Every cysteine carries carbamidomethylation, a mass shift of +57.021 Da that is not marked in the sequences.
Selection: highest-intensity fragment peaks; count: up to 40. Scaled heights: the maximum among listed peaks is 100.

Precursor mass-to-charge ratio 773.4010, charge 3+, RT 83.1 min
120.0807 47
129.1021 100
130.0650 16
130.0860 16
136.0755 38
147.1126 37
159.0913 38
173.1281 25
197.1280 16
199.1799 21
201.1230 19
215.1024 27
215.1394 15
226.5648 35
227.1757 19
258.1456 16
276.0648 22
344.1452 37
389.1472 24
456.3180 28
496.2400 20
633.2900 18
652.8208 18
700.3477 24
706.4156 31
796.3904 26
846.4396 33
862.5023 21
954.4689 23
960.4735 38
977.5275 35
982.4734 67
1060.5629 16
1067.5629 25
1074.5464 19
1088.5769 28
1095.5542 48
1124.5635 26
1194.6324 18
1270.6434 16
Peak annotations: {"147.1126": "y1 +K", "456.3180": "y4 +PVL", "706.4156": "y6 +YS", "862.5023": "y8 +GV", "977.5275": "y9 +D", "1124.5635": "y10 +M(ox)", "796.3904": "b7", "982.4734": "b8 +W", "1095.5542": "b9 +I", "1194.6324": "b10 +V", "129.1021": "y1-18", "130.0860": "y1-17", "1060.5629": "y10-64", "1067.5629": "a9", "136.0755": "immonium Y", "159.0913": "immonium W"}
Likeliest peptide: NERPEIGWIVM(ox)DGVYSPVLK
Est. probability: 90%
Modified residues: oxidation on M11
Explained intensity: 50%
Backbone bonds with an ion: 9 of 19
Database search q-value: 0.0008
Measured neutral mass: 2317.181 Da

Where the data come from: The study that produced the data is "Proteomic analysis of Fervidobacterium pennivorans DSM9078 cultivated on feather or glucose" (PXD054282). Sample species: Fervidobacterium pennivorans DSM 9078. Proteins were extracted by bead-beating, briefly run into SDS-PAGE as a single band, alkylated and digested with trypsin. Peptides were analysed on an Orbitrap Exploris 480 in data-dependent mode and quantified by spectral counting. The sample: strain: DSM 9078; genome: CP003260. Digestion of the proteins employed trypsin. Run on Orbitrap Exploris 480.